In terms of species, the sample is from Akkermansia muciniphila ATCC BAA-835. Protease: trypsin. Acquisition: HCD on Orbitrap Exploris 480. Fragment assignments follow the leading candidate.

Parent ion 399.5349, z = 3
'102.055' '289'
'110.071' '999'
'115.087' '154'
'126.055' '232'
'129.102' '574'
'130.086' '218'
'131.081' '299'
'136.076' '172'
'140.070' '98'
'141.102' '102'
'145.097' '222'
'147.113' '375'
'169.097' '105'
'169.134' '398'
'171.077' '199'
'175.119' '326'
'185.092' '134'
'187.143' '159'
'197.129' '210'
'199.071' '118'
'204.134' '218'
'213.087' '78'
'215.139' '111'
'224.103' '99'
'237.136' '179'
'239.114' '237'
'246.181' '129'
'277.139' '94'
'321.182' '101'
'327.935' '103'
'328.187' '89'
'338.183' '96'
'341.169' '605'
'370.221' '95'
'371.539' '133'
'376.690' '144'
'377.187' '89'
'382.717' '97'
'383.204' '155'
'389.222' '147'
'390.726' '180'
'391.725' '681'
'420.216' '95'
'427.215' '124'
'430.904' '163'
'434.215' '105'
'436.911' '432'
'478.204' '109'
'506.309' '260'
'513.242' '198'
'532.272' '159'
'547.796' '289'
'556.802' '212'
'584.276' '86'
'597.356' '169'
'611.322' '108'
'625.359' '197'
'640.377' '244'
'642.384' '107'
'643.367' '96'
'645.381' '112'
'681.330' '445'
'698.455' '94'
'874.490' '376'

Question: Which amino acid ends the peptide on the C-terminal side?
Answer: The residue is lysine (K).

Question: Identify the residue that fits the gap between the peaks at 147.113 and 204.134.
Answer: A gap of 57.021 fits glycine (G), residue mass 57.021.

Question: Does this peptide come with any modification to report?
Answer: Nope.

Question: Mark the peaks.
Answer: H immonium (110.071), y7++ (341.169), y1-H2O (129.102), y7 (681.330), y1 (147.113), a1 (102.055), y1-NH3 (130.086), y2 (204.134), y5 (513.242), y8++ (376.690), y9++ (427.215), internal PAHGD (478.204), y6 (584.276), b2-H2O (213.087)

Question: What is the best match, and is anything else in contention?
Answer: ETITAPAHGDGK - high, 99%

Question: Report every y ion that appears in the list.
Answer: y1, y2, y5, y6, y7, y8 and y9.

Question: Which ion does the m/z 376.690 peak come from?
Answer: m/z 376.690 is y8++: the last 8 residues (APAHGDGK), charge 2+.

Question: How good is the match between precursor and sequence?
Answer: The expected m/z is 399.5350, making the error -0.4 ppm.

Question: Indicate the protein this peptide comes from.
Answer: Elongation factor G (fusA, B2UMU2), residues 507 to 518.